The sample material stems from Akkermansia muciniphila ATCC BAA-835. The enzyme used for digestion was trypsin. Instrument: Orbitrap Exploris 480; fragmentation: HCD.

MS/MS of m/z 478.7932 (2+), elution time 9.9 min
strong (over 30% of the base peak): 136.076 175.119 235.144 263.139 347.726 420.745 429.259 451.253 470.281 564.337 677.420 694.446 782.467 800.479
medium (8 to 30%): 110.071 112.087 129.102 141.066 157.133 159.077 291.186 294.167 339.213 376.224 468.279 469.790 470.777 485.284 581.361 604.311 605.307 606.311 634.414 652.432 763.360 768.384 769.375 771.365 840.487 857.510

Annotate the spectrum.
y1	175.119
y3	468.279
y4	581.361
y4 2+	291.186
y5	694.446
y5 2+	347.726
y6	857.510
y6 2+	429.259
b2	263.139
b3	376.224
b6	782.467
y3-NH3	451.253
y4-NH3	564.337
y5-NH3	677.420
y5-NH3 2+	339.213
y6-NH3	840.487
y6-NH3 2+	420.745
a2	235.144
parent-H2O 2+	469.790
parent-NH3 2+	470.281
int(HR)	294.167
Imm-H	110.071
Imm-R-NH3	112.087
Imm-Y	136.076

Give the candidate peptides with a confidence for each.
VYLIHRR
Estimated probability: 99%